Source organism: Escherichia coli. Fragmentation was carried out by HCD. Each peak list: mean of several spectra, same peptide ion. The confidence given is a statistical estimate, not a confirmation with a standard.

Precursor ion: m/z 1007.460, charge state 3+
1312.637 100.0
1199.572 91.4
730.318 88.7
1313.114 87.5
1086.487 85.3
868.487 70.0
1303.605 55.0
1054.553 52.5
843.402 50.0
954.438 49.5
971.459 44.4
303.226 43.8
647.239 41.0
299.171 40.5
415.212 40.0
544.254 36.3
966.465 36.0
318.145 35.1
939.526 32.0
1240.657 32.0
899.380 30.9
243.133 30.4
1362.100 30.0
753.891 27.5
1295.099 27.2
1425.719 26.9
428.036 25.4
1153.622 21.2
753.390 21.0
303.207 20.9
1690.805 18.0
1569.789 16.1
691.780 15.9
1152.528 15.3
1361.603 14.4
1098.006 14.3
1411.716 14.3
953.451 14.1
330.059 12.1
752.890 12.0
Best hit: ANLPGYLGNC[Carbamidomethyl]HSS[Phospho]GTVILDQLGEEHMK, tentative, 40%; or ANLPGYLGNC[Carbamidomethyl]HS[Phospho]SGTVILDQLGEEHMK, speculative, 30%; or ANLPGY[Phospho]LGNC[Carbamidomethyl]HSSGTVILDQLGEEHMK, speculative, 20%; or anything else, speculative, 10%
From protein: Phosphopentomutase (deoB, P0A6K6)
Fragment assignments (top candidate):
mz,ion
299.171,b(3)
318.145,internal PGY
415.212,y(3)
544.254,y(4)
730.318,y(6)
843.402,y(7)
953.451,y(8)-H2O
954.438,y(8)-NH3
971.459,y(8)
1086.487,y(9)
1199.572,y(10)
1361.603,y(24)²⁺
1362.100,y(24)²⁺ M+1
1411.716,y(12)
1569.789,y(14)